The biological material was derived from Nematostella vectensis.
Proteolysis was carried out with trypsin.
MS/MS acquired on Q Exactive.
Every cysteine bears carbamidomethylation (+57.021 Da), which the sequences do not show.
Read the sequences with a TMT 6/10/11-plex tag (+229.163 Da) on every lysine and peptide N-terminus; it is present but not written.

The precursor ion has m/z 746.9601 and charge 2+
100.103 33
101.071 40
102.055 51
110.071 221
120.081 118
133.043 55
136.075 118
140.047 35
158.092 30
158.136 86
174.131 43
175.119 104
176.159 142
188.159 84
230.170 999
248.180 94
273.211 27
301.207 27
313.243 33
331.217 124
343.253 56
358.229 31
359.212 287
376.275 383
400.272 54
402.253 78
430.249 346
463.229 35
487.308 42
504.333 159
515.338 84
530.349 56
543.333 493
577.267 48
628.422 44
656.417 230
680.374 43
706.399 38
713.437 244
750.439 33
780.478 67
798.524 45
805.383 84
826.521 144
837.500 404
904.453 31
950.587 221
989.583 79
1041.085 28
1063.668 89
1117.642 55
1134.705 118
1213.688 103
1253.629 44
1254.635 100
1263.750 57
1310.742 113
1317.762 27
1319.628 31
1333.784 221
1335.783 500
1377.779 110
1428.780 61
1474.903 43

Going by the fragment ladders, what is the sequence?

Neutral precursor mass: 1491.906 Da, from m/z 746.9601 at charge 2+.

y series, C-terminal residue first, counted from water plus a proton (19.018):
y1 376.275: +357.257 = K(+229.16)
y2 504.333: +128.058 = Q
y4 780.478: +276.145 = a gap, perhaps L/I + Y
y5 837.500: +57.022 = G
y6 950.587: +113.087 = L/I
y7 1063.668: +113.081 = L/I
y8 1134.705: +71.037 = A
From the last y ion to the whole peptide (MH+): 358.21 = E with the terminal +229.16

For the b series, read from the N-terminus and start from a proton (1.007):
b1 359.212: +358.205 = E with the terminal +229.16
b2 430.249: +71.037 = A
b3 543.333: +113.084 = L/I
b4 656.417: +113.084 = L/I
b5 713.437: +57.020 = G
b6 826.521: +113.084 = L/I
b7 989.583: +163.062 = Y
b8 1117.642: +128.059 = Q
Last b -> MH+ - H2O (whole peptide): 357.26 = K(+229.16)

matched_peptide = EALIGLYQK; calculated_mass = 1491.907 Da. These steps cannot tell L from I.

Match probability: 99%
Assigned peaks:
101.07: imm. Q
102.06: imm. E
136.08: imm. Y
230.17: cleaved tag
331.22: a1
359.21: b1
376.28: y1
402.25: a2
430.25: b2
487.31: y2-NH3
504.33: y2
515.34: a3
543.33: b3
628.42: a4
656.42: b4
713.44: b5
780.48: y4
798.52: a6
826.52: b6
837.50: y5
950.59: y6
989.58: b7
1063.67: y7
1117.64: b8
1134.71: y8